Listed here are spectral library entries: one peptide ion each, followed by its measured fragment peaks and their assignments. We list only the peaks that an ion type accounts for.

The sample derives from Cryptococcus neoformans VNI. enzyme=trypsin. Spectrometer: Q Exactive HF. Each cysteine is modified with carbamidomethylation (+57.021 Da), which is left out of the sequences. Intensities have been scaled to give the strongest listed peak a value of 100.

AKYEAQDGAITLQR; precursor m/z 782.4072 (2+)
84.08 | 20 <K-NH3 immonium>; 175.12 | 46 <y1>; 200.14 | 100 <b2>; 303.18 | 15 <y2>; 345.19 | 15 <b3-H2O>;
363.20 | 35 <b3>; 364.15 | 16 <internal-YEA>; 416.26 | 21 <y3>; 492.24 | 46 <b4>; 517.31 | 46 <y4>;
563.28 | 28 <b5>; 691.34 | 18 <b6>; 758.45 | 37 <y7>; 806.36 | 18 <b7>; 873.48 | 19 <y8>
Match probability: 99%

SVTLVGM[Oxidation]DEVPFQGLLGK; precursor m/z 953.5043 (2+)
70.07 | 17 <P immonium>; 72.08 | 12 <V immonium>; 86.10 | 39 <L/I immonium>; 129.10 | 8 <y1-H2O>; 147.11 | 11 <y1>;
159.11 | 11 <a2>; 186.12 | 9 <y2-H2O>; 187.11 | 17 <b2>; 187.14 | 17 <internal-TL-CO>; 204.13 | 66 <y2>;
215.14 | 21 <internal-TL>; 270.14 | 29 <b3-H2O>; 288.16 | 50 <b3>; 314.21 | 24 <internal-VTL>; 317.22 | 46 <y3>;
373.24 | 17 <a4>; 383.23 | 100 <b4-H2O>; 401.24 | 85 <b4>; 472.31 | 24 <a5>; 482.30 | 43 <b5-H2O>;
487.32 | 33 <y5>; 500.31 | 38 <b5>; 615.38 | 13 <y6>; 859.50 | 37 <y8>
Match probability: 99%

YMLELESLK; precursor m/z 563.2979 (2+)
60.04 | 3 <S immonium>; 84.08 | 4 <K-NH3 immonium>; 86.10 | 78 <L/I immonium>; 102.06 | 6 <E immonium>; 104.05 | 4 <M immonium>;
129.10 | 15 <y1-H2O>; 130.09 | 4 <y1-NH3>; 136.08 | 65 <Y immonium>; 147.11 | 12 <y1>; 173.13 | 3 <internal-SL-CO>;
201.12 | 4 <internal-SL>; 215.14 | 4 <internal-LE-CO>; 243.13 | 6 <internal-LE>; 267.12 | 100 <a2>; 295.11 | 41 <b2>;
347.23 | 8 <y3>; 408.19 | 5 <b3>; 476.27 | 7 <y4>; 589.35 | 16 <y5>; 718.40 | 12 <y6>;
831.48 | 24 <y7>
Match probability: 99%